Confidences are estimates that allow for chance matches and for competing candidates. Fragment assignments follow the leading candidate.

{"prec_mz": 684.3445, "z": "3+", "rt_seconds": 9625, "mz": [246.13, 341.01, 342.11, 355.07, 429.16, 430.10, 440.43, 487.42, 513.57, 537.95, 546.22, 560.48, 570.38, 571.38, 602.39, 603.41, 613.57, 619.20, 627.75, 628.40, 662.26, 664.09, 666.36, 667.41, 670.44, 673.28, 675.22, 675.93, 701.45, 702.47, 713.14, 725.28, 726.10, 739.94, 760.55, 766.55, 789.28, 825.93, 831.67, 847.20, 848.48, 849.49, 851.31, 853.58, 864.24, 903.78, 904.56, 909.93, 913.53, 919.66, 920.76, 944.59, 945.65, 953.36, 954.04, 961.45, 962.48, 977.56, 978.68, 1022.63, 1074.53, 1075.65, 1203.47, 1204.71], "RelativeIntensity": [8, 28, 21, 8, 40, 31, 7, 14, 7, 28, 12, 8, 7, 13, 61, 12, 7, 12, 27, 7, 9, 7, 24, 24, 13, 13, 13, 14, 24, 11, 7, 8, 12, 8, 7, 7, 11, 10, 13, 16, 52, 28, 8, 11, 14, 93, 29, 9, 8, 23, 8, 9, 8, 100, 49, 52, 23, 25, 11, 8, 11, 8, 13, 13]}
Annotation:
y2	246.13
y4	487.42
b9++	537.95
y9++	546.22
b5	662.26
b11++	675.93
y6	701.45
y6 13C	702.47
b12++	725.28
b14++	847.20
y7	848.48
y7 13C	849.49
b15++	903.78
b16++	953.36
b8	961.45
b8 13C	962.48
y8	977.56
y8 13C	978.68
b9	1074.53
b9 13C	1075.65
b10	1203.47
Ranked matches:
#1 (+57.02)-VMENMDAIIEFVDQLVK (0.35)
#2 VMENM(+57.02)DAIIEFVDQLVK (0.10)

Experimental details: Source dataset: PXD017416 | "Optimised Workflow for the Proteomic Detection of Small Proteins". This sample is of Bacillus subtilis subsp. subtilis str. 168 origin. Conditions of this sample: strain: 168 trp+; material: cells; extract: trypsin digest; method: LTQ Orbitrap Elite, CID. The protein sample was treated with trypsin for digestion. The data were collected using CID fragmentation. Fragment m/z values are accurate only to about 0.5.